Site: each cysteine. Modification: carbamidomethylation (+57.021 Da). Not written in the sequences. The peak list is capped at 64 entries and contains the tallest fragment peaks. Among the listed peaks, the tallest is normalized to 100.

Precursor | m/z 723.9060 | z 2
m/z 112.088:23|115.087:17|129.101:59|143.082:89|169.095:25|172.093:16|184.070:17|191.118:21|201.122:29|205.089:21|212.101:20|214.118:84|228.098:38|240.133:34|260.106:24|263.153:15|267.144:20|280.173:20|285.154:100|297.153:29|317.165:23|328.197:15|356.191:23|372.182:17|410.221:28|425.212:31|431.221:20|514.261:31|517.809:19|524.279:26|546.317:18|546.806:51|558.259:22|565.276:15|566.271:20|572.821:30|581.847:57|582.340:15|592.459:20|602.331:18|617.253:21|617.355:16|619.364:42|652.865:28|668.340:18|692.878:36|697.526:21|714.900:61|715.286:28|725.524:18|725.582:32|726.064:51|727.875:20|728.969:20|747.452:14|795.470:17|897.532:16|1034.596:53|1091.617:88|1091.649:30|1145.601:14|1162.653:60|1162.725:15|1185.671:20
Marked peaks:
619.364 → y5
747.452 → y6
1034.596 → y9
517.809 → y9++
1091.617 → y10
546.317 → y10++
1162.653 → y11
617.355 → y12++
652.865 → y13++
143.082 → b2
214.118 → b3
285.154 → b4
356.191 → b5
514.261 → b7
1185.671 → b13
602.331 → y5-NH3
572.821 → y11-H2O++
267.144 → b4-H2O
115.087 → a2
328.197 → a5
714.900 → precursor-H2O++
112.088 → R-NH3 immonium
Best hit: AAAAAGTSVKPIFSR (almost certain, 99%)
Modifications: none; Elemental formula: C64H107N19O19; Cleavages seen: 9 of 14; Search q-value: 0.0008; Protein: NADH dehydrogenase [ubiquinone] 1 alpha subcomplex subunit 6 (NDUFA6, A0A9L0T724); Location: 148-162; Protein's organism: Equus caballus; Order not shown by the fragments: S8-V9, P11-F13, S14-R15

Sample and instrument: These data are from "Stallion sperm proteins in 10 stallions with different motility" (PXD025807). Taxonomy: Equus caballus. Experimental condition: material: spermatozoa; method: reversed-phase UHPLC, positive ESI, Q-TOF, auto MS/MS, label-free. Digestion of the proteins employed trypsin. The peptide ions were fragmented by CID.